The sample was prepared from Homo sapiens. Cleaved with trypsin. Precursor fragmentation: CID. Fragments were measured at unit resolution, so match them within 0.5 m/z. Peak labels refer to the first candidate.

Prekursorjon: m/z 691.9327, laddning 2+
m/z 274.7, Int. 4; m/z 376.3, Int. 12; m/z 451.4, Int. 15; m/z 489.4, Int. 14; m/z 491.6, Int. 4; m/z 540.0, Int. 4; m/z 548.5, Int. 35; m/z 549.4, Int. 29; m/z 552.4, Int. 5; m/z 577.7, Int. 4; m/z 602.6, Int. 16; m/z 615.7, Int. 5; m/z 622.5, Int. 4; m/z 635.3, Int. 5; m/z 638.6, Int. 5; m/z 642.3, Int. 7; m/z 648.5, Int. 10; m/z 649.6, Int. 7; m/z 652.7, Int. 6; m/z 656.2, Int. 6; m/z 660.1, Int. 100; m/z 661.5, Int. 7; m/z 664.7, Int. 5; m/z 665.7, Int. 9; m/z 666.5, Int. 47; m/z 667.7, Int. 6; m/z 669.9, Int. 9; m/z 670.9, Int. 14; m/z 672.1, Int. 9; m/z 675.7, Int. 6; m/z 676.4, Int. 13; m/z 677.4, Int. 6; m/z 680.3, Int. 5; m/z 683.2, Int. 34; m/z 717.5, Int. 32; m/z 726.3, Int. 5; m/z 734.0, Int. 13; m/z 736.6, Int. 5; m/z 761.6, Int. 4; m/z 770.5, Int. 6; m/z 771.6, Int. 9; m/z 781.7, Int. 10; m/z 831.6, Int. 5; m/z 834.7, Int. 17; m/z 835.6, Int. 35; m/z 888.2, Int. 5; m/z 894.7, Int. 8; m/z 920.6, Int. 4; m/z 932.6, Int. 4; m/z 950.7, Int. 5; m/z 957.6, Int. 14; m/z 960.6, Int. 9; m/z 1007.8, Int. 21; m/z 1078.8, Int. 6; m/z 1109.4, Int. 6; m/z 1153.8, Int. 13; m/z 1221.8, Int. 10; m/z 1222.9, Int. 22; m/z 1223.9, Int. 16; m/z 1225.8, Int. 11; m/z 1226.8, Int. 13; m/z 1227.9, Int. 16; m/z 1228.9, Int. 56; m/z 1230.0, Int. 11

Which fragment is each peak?
b1 = 376.3 | y1 = 451.4 | b2 = 489.4 | y2 = 552.4 | b3 = 602.6 | y3-H2O = 648.5 | y3 = 666.5 | precursor-H2O^2 = 683.2 | b4 = 717.5 | y4 = 781.7 | b5 = 831.6 | y5 = 894.7 | b6 = 932.6 | y6 = 1007.8

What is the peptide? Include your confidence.
[TMTpro]-ALLDNTK[TMTpro]
ID confidence: 0.99

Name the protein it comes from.
Stalled ribosome sensor GCN1 (GCN1, Q92616), residues 2596 to 2602.

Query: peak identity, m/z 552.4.
m/z 552.4 is assigned as y2, that is, the last 2 residues (TK), charge 1+.